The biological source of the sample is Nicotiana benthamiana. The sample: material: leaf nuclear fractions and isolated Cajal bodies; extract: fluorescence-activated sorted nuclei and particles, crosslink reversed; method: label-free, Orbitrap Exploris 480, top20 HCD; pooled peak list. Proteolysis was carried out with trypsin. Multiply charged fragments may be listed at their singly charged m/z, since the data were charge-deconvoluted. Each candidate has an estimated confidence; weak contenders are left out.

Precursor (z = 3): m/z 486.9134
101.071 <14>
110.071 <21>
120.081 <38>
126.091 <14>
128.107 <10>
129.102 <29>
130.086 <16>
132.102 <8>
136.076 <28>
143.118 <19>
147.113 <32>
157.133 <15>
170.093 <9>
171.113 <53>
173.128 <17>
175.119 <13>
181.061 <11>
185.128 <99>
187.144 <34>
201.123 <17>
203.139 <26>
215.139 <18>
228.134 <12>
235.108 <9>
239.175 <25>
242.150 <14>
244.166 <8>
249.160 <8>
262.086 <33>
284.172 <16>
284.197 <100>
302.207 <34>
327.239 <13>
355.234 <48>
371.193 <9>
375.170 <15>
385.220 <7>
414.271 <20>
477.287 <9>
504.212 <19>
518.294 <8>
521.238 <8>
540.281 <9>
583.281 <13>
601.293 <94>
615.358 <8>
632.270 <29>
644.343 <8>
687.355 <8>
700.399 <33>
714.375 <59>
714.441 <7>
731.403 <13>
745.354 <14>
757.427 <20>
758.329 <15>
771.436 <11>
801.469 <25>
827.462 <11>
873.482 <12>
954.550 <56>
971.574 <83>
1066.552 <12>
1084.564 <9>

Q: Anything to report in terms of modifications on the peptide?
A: Yes, this peptide carries oxidation on M2.

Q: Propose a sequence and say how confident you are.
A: NM[Oxidation]IEQIIDTTHK
Chance of being right: 0.99

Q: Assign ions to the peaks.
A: y1 = 147.113; y2 = 284.172; y3 = 385.220; y5 = 601.293; y6 = 714.375; y7 = 827.462; y9 = 1084.564; b2 = 262.086; b3 = 375.170; b4 = 504.212; b5 = 632.270; b6 = 745.354; y1-H2O = 129.102; y1-NH3 = 130.086; y5-H2O = 583.281; y9-H2O = 1066.552; int. QII = 355.234; int. IEQ = 371.193; imm. Q = 101.071; imm. H = 110.071

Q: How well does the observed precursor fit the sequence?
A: Computed m/z 486.9134, giving 0.0 ppm error.

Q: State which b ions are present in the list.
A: b2, b3, b4, b5 and b6.